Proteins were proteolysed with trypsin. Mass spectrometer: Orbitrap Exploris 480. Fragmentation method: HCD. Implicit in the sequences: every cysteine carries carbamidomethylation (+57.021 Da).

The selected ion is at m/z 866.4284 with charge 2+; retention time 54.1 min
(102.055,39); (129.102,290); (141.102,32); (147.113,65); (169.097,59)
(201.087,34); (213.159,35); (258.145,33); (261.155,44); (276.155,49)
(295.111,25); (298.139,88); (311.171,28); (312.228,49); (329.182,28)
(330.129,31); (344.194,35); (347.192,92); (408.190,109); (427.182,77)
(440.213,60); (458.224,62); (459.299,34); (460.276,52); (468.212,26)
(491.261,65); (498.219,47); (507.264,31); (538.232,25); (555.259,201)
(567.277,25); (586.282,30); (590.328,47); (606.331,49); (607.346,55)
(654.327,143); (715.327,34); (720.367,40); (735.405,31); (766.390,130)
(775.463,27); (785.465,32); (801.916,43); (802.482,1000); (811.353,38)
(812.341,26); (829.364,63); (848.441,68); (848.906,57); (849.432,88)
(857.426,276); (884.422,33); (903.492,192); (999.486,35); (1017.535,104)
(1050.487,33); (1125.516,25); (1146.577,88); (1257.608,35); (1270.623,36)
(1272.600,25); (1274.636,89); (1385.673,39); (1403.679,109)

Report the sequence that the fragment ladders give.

The precursor has m/z 866.4284 and charge 2+, which gives a neutral mass of 1730.842 Da.

In the y series, reading runs from the C-terminus and begins at water plus a proton (19.018):
y1 147.113: +128.095 = K
y2 276.155: +129.042 = E
y3 347.192: +71.037 = A
y4 460.276: +113.084 = L/I
y5 607.346: +147.070 = F
y6 735.405: +128.059 = Q
y8 903.492: +168.087 = possibly A + P
y9 1017.535: +114.043 = N
y10 1146.577: +129.042 = E
y11 1274.636: +128.059 = Q
y12 1403.679: +129.043 = E
What remains between the final y ion and the whole peptide (MH+)? 328.17 = a gap of unknown composition

Here is the b series, read from the N-terminus and starting from a proton (1.007):
b2 201.087: +200.080 = possibly A + E
b3 329.182: +128.095 = K
b4 458.224: +129.042 = E
b5 586.282: +128.058 = Q
b6 715.327: +129.045 = E
b7 829.364: +114.037 = N
b? 1125.516: +296.152 = a gap of unknown composition
b? 1385.673: +260.157 = possibly F + L/I
Remainder from the last b ion to MH+ minus water: 328.17 = a gap of unknown composition

Sequence with mass gaps: [200.080 Da]KEQEN[168.087 Da]QFLAEK. Leu and Ile weigh the same, so both are written L.

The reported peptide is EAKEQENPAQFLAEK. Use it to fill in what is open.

The gap of 200.080 is EA, calculated 200.080.
The gap of 168.087 is PA, calculated 168.090.
Its calculated mass is 1730.848 Da, and the precursor gives 1730.842.

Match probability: 99%
Peak assignments: [(147.113, "y1"), (276.155, "y2"), (347.192, "y3"), (460.276, "y4"), (607.346, "y5"), (735.405, "y6"), (903.492, "y8"), (1017.535, "y9"), (1146.577, "y10"), (1274.636, "y11"), (1403.679, "y12"), (766.390, "y13 2+"), (801.916, "y14 2+"), (201.087, "b2"), (329.182, "b3"), (458.224, "b4"), (586.282, "b5"), (715.327, "b6"), (829.364, "b7"), (1125.516, "b10"), (1385.673, "b12"), (129.102, "y1-H2O"), (258.145, "y2-H2O"), (1257.608, "y11-NH3"), (311.171, "b3-H2O"), (440.213, "b4-H2O"), (811.353, "b7-H2O"), (812.341, "b7-NH3"), (102.055, "a1"), (857.426, "precursor-H2O 2+"), (141.102, "int PA-CO"), (169.097, "int PA")]